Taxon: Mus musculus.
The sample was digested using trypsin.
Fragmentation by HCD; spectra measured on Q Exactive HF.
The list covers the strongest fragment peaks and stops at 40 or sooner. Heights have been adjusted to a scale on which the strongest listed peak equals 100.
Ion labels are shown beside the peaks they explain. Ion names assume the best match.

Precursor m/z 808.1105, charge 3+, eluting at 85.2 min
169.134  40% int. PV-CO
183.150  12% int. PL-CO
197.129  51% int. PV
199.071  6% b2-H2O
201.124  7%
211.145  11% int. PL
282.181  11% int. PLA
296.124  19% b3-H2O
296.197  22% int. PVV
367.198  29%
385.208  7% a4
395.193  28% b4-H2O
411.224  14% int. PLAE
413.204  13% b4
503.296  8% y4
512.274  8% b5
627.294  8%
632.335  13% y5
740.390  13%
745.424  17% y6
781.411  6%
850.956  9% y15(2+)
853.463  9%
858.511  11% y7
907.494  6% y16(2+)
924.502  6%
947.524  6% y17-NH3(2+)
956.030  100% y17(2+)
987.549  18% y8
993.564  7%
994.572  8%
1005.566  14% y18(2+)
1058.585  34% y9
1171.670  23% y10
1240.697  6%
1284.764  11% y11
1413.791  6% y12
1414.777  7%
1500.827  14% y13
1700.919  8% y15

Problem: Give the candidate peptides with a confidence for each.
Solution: ESPVVPLAESELLAEILEEARK (99%)

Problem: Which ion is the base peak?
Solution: The ion observed at m/z 956.030 is y17(2+). It represents the last 17 residues (PLAESELLAEILEEARK), charge 2+.

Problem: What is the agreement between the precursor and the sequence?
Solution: Error in ppm: +3.9 (calculated m/z 808.1074).

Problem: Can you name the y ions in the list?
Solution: y4, y5, y6, y7, y8, y9, y10, y11, y12, y13, y15, y16, y17 and y18.